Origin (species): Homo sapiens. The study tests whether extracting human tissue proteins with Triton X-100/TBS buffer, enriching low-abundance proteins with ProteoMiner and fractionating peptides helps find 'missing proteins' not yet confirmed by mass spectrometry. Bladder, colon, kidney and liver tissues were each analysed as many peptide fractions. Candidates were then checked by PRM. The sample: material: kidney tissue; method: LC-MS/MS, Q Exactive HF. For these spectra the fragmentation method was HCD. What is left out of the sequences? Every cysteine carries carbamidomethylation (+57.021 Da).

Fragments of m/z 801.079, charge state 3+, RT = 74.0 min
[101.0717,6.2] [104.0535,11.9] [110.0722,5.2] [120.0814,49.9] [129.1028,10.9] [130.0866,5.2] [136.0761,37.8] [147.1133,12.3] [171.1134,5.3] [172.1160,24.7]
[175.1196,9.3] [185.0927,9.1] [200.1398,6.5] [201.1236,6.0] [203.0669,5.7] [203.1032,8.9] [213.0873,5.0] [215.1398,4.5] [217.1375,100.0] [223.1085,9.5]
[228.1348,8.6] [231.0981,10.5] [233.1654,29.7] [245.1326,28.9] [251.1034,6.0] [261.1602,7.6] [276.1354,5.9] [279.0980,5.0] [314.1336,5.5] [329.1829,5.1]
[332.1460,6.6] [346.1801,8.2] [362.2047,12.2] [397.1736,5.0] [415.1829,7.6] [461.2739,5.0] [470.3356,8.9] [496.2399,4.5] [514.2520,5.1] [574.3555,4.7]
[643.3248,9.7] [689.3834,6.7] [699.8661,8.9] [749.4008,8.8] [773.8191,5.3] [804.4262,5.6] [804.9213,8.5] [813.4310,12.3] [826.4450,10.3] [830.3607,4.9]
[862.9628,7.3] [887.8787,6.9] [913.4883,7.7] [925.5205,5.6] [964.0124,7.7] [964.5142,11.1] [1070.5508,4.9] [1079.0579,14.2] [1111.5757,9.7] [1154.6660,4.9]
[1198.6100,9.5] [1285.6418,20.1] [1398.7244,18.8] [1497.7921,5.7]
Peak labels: y_1 +K = 147.11, y_3 +SQ = 362.20, y_4 +V = 461.27, y_5 +I = 574.36, y_6 +D = 689.38, y_7 +H = 826.45, y_8 +V = 925.52, y_10 +GE = 1111.58, y_11 +S = 1198.61, y_12 +S = 1285.64, y_12²⁺ = 643.32, y_13 +L = 1398.72, y_13²⁺ = 699.87, y_14 +V = 1497.79, y_14²⁺ = 749.40, y_15²⁺ +Q = 813.43, y_16²⁺ +V = 862.96, y_17²⁺ +T = 913.49, y_18²⁺ +T = 964.01, y_20²⁺ +TE = 1079.06, b_2 +MI = 245.13, b_3 +T = 346.18, y_1-H2O = 129.10, y_1-NH3 = 130.09, y_15-H2O²⁺ = 804.43, y_15-NH3²⁺ = 804.92, y_20-NH3²⁺ = 1070.55, a_2 = 217.14, internal TT-H2O = 185.09, internal VQ-CO = 200.14, internal TV = 201.12, internal TT = 203.10, internal TE-H2O = 213.09, internal IT = 215.14, internal VQ = 228.13, internal TE = 231.10, internal TET-H2O = 314.13, internal TVQ = 329.18, internal TET = 332.15, Q immonium = 101.07, M immonium = 104.05, H immonium = 110.07, y_18²⁺ isotope = 964.51
ID: MITETTVQVLSSGEVHDIVSQK
Conf.: confident
Modifications: none
Share of listed intensity explained: 66%
Backbone bonds with an ion: 18 of 21
Organism: Homo sapiens
Observed mass: 2400.215 Da
Stretches of unproven order: M1-I2, G13-E14, S20-Q21